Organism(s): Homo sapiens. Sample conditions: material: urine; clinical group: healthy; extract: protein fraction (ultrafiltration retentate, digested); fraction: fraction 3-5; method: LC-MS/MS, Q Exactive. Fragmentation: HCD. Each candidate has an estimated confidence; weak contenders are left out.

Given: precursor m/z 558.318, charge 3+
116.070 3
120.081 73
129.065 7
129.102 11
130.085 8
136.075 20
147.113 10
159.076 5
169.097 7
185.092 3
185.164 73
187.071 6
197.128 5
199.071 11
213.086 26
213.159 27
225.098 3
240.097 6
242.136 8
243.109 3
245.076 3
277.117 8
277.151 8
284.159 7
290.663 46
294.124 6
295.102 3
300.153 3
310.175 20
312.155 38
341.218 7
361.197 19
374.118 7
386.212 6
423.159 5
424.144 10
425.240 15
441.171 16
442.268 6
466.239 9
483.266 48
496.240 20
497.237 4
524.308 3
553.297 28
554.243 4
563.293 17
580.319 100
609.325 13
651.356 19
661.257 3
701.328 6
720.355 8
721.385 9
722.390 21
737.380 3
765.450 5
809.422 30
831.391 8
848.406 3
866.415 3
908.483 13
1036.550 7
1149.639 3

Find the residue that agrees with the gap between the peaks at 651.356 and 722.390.
The gap amounts to 71.034; the matching residue is alanine (A) at residue mass 71.037.

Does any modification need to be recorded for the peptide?
None to report.

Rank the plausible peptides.
VLPDVLQVSAAPPGPRG - 99%

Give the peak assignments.
159.076 [int. SA] | 169.097 [int. AP] | 185.092 [int. PD-CO] | 185.164 [a2] | 213.086 [int. PD] | 213.159 [b2] | 242.136 [y5++] | 290.663 [y6++] | 312.155 [int. PDV] | 341.218 [int. VLQ] | 386.212 [y4] | 425.240 [b4] | 466.239 [y5-NH3] | 483.266 [y5] | 524.308 [b5] | 553.297 [int. PDVLQ] | 563.293 [y6-NH3] | 580.319 [y6] | 651.356 [y7] | 722.390 [y8] | 765.450 [b7] | 809.422 [y9] | 1036.550 [y11] | 1149.639 [y12]

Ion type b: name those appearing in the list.
b2, b4, b5 and b7.

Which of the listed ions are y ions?
y4, y5, y6, y7, y8, y9, y11 and y12.

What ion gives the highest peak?
At m/z 580.319: y6, corresponding to the last 6 residues (PPGPRG), charge 1+.

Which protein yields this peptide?
Immunoglobulin superfamily member 8 (IGSF8, Q969P0), residues 148 to 164.